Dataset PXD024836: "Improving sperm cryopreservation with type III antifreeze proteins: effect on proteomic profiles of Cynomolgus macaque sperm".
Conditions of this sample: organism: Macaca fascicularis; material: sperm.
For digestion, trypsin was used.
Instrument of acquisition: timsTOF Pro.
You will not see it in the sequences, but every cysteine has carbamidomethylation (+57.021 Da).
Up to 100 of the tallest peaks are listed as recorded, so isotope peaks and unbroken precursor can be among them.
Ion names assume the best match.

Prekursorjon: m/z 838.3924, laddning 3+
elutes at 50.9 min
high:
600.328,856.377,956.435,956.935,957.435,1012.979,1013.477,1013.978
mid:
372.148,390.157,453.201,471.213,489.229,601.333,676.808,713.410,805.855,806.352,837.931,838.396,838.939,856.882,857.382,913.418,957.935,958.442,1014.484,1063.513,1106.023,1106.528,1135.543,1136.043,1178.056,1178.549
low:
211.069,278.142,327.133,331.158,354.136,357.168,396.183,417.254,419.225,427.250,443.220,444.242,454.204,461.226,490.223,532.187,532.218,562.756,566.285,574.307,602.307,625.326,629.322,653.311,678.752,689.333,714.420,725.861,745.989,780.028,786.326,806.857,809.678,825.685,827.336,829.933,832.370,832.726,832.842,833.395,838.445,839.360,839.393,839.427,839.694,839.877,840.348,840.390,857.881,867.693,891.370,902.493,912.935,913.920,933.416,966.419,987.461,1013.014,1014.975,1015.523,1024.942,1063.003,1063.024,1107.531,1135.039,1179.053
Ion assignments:
331.158 → internal SGSV
372.148 → b5-H2O
390.157 → b5
471.213 → b6-H2O
489.229 → b6
562.756 → y9++
602.307 → b7
676.808 → y11++
689.333 → b8
805.855 → y14++
806.352 → y14++ isotope
806.857 → y14++ 2nd isotope
832.726 → precursor-NH3+++
838.396 → precursor+++
856.377 → y15++
856.882 → y15++ isotope
857.382 → y15++ 2nd isotope
857.881 → y15++ 3rd isotope
956.435 → y17++
956.935 → y17++ isotope
957.435 → y17++ 2nd isotope
957.935 → y17++ 3rd isotope
987.461 → y8
1012.979 → y18++
1013.477 → y18++ isotope
1013.978 → y18++ 2nd isotope
1014.484 → y18++ 3rd isotope
1106.023 → y20++
1106.528 → y20++ isotope
1178.056 → y22++
1178.549 → y22++ isotope
1179.053 → y22++ 2nd isotope
Best hit: SASGSVISLTGSNPMHDASMWHLK
ID confidence: 99%
PTMs: none
Cleavages seen: 11 of 23
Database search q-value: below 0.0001
Observed mass: 2512.155 Da
Peptide ends: one end was not made by the enzyme
Order taken from the database: S1-A2, S3-G4, G11-N13, P14-M15, D17-K24